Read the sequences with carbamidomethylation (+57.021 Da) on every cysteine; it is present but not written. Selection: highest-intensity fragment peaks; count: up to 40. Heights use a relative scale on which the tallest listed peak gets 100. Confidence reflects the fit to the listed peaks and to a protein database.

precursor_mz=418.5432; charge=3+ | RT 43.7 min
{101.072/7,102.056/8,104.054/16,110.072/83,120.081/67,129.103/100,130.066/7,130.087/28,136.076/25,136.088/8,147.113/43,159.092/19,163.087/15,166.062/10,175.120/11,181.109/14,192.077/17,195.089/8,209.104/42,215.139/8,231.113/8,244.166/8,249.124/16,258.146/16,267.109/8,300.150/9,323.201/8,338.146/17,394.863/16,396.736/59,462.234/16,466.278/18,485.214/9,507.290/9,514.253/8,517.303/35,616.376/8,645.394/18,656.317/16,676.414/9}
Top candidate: AHEFLGHWEK (confidence 0.99)
Error: +7.1 ppm
Matched intensity: 63%
Source protein: Hsp70-interacting protein N-terminal domain-containing protein (NEMVEDRAFT_v1g79755, A7RFM8)
Position in protein: 184-193
Residues whose order the peaks leave open: W8-E9
Peak labels: [(102.056, "imm E"), (110.072, "imm H"), (120.081, "imm F"), (129.103, "y1-H2O"), (130.066, "y2-NH3²⁺"), (130.087, "y1-NH3"), (147.113, "y1"), (159.092, "imm W"), (181.109, "a2"), (195.089, "GH internal"), (209.104, "b2"), (258.146, "y2-H2O"), (267.109, "HE internal"), (300.150, "y4²⁺"), (338.146, "b3"), (394.863, "y9³⁺"), (462.234, "y3"), (485.214, "b4"), (514.253, "y8-H2O²⁺"), (656.317, "y5")]

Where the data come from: Source species: Nematostella vectensis. Experimental condition: material: whole polyps (3 females pooled); strain: North Carolina population; treatment: control (20 °C, normal conditions). For digestion, trypsin was used. MS instrument: Q Exactive | fragmentation: HCD.